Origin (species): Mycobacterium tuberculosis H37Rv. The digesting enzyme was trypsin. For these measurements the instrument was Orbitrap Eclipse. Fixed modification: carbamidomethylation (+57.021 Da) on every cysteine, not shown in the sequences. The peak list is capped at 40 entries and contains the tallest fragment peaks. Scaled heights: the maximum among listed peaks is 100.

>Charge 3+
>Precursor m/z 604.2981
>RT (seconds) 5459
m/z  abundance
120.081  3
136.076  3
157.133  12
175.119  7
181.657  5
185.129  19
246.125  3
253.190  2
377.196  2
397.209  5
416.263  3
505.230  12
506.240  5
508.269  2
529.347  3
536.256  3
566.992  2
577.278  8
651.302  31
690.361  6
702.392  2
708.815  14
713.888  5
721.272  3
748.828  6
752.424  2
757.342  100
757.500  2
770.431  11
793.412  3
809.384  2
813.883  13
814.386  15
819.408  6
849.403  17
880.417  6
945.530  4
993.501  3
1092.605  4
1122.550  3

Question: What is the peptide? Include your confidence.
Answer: IAIPDTEYDREFWR [99%]

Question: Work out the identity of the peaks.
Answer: 757.342 (y11++), 651.302 (y9++), 185.129 (b2), 849.403 (y13++), 814.386 (y12++ iso1), 708.815 (y10++), 813.883 (y12++), 157.133 (a2), 505.230 (y11+++), 175.119 (y1), 748.828 (y11-NH3++), 397.209 (y5++), 136.076 (imm(Y)), 793.412 (y5), 721.272 (int. PDTEYD), 120.081 (imm(F)), 536.256 (y7++), 246.125 (y3-NH3++), 508.269 (y3)